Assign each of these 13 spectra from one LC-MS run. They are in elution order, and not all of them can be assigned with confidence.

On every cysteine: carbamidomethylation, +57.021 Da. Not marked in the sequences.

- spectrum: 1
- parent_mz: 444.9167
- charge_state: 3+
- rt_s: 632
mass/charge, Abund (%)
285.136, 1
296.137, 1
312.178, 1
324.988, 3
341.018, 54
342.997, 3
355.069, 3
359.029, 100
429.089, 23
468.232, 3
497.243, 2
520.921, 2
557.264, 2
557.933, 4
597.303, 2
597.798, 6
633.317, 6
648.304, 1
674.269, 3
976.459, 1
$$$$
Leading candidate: KRYPTVEAAAAR
Confidence: 0.30
Assignments: no assignments

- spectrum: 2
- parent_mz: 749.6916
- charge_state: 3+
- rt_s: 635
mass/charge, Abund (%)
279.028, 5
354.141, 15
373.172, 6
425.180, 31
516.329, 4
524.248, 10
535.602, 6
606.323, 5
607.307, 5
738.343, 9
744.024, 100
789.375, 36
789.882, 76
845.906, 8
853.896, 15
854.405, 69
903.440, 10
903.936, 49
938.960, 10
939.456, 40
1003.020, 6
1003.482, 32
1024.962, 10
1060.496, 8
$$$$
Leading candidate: QNQAVEPSRPSSSGSEASVSSR
Confidence: 0.90
Matched intensity: 53%
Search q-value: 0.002
Protein: AMIN domain-containing protein (MXAN_2707, Q1D8U9)
Organism: Myxococcus xanthus
Order not fixed by the main ion series: Q1-Q3, P7-S8, R9-E16, A17-R22
Assignments: 354.141 = b3-NH3 | 425.180 = b4-NH3 | 524.248 = b5-NH3 | 606.323 = y6 | 744.024 = precursor-NH3+++ | 789.375 = y16++ | 853.896 = y17++ | 854.405 = b8 | 903.440 = y18++ | 938.960 = y19++

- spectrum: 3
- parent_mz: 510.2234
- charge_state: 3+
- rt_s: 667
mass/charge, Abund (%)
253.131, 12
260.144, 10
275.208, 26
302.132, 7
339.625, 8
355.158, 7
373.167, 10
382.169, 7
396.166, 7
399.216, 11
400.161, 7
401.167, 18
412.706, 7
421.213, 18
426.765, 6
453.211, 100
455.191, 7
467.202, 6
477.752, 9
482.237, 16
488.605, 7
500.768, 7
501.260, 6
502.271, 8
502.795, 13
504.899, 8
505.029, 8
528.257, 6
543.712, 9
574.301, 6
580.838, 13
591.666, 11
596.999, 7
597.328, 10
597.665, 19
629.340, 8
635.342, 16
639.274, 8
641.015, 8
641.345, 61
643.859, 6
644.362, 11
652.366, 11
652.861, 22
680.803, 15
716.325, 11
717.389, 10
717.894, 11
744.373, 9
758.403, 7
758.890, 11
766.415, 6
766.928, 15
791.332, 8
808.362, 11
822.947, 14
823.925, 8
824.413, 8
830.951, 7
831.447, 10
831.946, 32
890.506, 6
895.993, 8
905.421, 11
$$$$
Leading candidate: EHHNCLVEEGAPH
Confidence: 0.35
Assignments: 253.131 = y2 | 339.625 = b5++ | 396.166 = b6++ | 639.274 = y6 | 791.332 = b6

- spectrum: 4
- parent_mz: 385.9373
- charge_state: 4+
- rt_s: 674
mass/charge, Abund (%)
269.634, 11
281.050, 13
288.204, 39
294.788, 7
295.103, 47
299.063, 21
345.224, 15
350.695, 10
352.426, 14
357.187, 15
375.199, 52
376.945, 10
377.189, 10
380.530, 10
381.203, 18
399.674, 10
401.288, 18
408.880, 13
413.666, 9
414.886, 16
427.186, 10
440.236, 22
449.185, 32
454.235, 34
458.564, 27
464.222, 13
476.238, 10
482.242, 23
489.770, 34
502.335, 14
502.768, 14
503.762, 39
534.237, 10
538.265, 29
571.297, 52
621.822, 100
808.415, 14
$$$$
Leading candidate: RCDEAGHAVAEAVR
Confidence: 0.45
Assignments: 345.224 = y3 | 413.666 = b7++ | 449.185 = b8++ | 534.237 = b10++

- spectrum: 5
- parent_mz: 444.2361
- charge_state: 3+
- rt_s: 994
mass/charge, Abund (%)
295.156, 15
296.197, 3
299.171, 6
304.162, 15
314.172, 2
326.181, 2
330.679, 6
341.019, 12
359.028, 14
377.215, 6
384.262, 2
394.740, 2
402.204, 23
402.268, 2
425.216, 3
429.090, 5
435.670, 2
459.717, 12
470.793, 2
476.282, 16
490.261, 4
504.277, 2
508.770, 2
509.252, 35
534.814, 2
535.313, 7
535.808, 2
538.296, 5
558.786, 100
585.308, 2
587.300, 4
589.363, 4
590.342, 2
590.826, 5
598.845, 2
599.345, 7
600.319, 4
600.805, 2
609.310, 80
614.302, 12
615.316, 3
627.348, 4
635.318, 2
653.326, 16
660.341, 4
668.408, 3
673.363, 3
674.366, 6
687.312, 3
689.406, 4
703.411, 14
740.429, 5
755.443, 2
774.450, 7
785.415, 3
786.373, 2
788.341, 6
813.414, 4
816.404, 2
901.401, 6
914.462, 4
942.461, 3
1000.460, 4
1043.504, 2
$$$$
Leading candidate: LTVVDVDREER
Confidence: 0.99
Matched intensity: 54%
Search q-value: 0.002
Protein: Exodeoxyribonuclease III (BHS09_25950, A0AAE6G365)
Organism: Myxococcus xanthus
Order not fixed by the main ion series: V6-D7, R8-E9, E10-R11
Assignments: 295.156 = y4++ | 296.197 = b3-H2O | 304.162 = y2 | 314.172 = internal-VVD | 402.204 = y6++ | 459.717 = y7++ | 509.252 = y8++ | 558.786 = y9++ | 609.310 = y10++ | 687.312 = y5-NH3 | 786.373 = y6-NH3 | 901.401 = y7-NH3

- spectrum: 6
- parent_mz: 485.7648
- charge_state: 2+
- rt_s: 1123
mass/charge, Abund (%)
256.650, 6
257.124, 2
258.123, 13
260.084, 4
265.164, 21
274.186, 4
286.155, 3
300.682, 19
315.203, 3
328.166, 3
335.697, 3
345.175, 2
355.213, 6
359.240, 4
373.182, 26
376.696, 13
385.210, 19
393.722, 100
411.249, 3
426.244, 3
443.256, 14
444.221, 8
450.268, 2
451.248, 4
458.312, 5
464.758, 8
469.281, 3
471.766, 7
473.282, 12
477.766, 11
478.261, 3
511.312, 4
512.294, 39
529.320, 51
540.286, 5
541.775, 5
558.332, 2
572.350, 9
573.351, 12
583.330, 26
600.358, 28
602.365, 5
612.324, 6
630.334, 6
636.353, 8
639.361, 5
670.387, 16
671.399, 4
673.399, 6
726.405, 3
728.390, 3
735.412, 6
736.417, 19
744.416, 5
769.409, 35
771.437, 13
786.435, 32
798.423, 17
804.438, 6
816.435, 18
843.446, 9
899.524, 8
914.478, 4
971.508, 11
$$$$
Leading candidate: unassigned
Seems to contain ions of: VMGAQGAGFVEHVR (3+, m/z 486.58): 274.186 = y2 | 411.249 = y3 | 540.286 = y4 | 639.361 = y5 | 843.446 = y7 | 914.478 = y8 | 971.508 = y9

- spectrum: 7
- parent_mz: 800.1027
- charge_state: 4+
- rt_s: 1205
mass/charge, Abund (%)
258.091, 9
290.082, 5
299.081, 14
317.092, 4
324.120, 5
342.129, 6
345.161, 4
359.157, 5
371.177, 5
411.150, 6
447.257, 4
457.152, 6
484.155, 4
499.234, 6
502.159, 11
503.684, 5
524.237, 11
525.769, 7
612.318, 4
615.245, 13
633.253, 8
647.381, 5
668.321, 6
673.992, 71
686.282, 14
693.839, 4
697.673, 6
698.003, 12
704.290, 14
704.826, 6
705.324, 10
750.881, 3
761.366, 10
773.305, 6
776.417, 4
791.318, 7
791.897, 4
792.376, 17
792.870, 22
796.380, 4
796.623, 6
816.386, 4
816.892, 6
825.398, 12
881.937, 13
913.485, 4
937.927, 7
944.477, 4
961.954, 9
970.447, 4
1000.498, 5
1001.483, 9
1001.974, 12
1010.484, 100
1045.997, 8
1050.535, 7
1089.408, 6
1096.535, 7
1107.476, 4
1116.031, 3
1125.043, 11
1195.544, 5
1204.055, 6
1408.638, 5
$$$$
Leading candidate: unassigned

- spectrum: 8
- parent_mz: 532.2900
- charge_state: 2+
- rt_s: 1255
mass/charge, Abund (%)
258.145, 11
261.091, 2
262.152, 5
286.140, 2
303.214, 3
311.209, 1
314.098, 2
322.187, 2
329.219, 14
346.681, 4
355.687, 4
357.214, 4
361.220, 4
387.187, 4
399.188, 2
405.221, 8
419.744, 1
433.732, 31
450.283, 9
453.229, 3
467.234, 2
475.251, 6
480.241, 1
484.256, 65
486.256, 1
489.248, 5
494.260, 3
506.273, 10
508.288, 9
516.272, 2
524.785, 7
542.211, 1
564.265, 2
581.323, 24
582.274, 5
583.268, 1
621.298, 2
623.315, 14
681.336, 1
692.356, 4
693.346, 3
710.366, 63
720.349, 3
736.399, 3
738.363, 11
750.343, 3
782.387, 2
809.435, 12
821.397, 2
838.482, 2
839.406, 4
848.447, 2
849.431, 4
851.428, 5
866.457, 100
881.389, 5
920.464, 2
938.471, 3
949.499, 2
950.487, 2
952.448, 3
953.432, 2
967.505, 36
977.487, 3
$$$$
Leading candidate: not identified

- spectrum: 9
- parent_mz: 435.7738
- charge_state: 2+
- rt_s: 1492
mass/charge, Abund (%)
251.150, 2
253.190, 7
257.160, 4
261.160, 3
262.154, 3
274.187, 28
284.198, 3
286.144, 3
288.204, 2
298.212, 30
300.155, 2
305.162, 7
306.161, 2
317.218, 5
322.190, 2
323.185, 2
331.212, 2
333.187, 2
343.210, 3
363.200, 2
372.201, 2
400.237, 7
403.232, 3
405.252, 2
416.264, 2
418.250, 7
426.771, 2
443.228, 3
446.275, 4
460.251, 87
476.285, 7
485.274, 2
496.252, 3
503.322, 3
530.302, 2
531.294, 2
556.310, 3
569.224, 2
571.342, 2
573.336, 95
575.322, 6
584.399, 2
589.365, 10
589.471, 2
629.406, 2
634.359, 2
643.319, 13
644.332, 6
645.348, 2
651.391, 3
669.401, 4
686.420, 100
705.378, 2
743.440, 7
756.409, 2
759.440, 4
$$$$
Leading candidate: ALLLGEVR
Confidence: 0.95
Matched intensity: 69%
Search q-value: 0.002
Protein: Protein nucleotidyltransferase YdiU (ydiU, Q1DDZ9)
Organism: Myxococcus xanthus
Order not fixed by the main ion series: A1-L2, V7-R8
Assignments: 257.160 = y2-NH3 | 274.187 = y2 | 284.198 = internal-LLG | 298.212 = b3 | 300.155 = internal-LGE | 403.232 = y3 | 426.771 = precursor-H2O++ | 443.228 = y4-NH3 | 460.251 = y4 | 556.310 = y5-NH3 | 573.336 = y5 | 686.420 = y6

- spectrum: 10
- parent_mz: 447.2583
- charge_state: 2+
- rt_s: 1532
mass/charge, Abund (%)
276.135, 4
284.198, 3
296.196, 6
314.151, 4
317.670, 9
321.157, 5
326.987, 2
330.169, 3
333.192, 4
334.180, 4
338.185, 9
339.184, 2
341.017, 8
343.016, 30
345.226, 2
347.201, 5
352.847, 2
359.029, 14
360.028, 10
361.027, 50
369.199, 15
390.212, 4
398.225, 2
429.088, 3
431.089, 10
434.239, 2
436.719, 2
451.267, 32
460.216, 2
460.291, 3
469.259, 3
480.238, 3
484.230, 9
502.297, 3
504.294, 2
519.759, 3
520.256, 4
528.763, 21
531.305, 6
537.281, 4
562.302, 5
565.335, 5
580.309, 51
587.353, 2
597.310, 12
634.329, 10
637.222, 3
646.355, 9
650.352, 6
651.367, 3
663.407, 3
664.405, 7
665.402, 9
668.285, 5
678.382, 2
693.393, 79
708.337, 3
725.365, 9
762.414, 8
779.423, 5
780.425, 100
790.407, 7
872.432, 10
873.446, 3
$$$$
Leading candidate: SLLEYLR
Confidence: 0.25
Other possibilities: LSLEYLR 0.05
These differ by one swap of neighbours.
Assignments under the best match: 296.196 = b3-H2O | 347.201 = y5++ | 434.239 = y3-NH3 | 451.267 = y3 | 562.302 = y4-H2O | 580.309 = y4 | 693.393 = y5
Looks chimeric with: VALPSFQLDGHR (3+, m/z 447.24): 284.198 = b3 | 369.199 = y3 | 597.310 = y5 | 725.365 = y6 | 872.432 = y7

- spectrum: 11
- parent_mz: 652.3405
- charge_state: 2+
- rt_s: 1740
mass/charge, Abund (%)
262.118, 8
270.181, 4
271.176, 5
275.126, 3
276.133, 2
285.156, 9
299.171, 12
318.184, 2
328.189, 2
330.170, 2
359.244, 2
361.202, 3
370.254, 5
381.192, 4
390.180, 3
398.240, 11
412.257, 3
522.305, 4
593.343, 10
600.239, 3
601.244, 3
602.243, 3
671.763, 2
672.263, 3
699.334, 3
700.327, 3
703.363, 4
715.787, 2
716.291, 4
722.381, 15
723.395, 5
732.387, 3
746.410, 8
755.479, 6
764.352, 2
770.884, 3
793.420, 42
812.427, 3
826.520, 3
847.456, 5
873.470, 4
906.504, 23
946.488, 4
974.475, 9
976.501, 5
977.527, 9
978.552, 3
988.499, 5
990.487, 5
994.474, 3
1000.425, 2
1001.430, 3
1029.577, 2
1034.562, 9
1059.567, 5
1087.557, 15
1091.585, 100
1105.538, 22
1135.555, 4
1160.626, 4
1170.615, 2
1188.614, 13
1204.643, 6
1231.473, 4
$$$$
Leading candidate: no peptide assigned
Seems to contain ions of: VIGGAIAEAYLAR (2+, m/z 652.37): 270.181 = b3 | 398.240 = b5 | 522.305 = y4 | 593.343 = y5 | 722.381 = y6 | 793.420 = y7 | 906.504 = y8 | 1034.562 = y10 | 1091.585 = y11

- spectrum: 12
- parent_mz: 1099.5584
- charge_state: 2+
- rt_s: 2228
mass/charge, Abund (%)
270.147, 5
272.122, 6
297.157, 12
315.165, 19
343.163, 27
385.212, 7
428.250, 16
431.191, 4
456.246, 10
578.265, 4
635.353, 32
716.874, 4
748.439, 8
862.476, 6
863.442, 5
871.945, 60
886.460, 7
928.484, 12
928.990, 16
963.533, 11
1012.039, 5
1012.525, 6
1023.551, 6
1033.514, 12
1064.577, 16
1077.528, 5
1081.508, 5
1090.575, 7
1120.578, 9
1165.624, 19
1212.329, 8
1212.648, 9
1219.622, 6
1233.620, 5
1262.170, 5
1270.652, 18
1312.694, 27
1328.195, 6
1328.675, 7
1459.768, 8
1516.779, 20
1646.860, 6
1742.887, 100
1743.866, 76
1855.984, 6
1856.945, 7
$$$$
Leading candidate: unknown

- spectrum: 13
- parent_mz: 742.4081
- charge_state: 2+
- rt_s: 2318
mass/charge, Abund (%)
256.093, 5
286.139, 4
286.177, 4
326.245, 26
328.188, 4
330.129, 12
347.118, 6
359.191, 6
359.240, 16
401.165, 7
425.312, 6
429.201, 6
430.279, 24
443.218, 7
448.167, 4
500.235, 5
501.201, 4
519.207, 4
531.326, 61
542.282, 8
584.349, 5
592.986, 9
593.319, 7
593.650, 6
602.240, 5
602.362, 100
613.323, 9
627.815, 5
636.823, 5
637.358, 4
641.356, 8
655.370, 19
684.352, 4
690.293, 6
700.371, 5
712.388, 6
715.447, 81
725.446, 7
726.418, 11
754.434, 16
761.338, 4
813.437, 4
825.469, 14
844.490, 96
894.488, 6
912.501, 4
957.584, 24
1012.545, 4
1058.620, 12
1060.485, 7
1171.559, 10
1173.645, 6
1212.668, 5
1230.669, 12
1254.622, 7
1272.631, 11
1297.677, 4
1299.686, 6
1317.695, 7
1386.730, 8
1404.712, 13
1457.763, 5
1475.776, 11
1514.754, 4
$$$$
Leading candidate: unidentified

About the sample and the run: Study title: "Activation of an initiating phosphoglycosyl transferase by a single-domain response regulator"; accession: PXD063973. Sample organism: Myxococcus xanthus DK 1622. Conditions of this sample: strain: DK1622 background; material: cells. The protease here was trypsin. The instrument in this experiment was Orbitrap Exploris 480; ions were fragmented by HCD.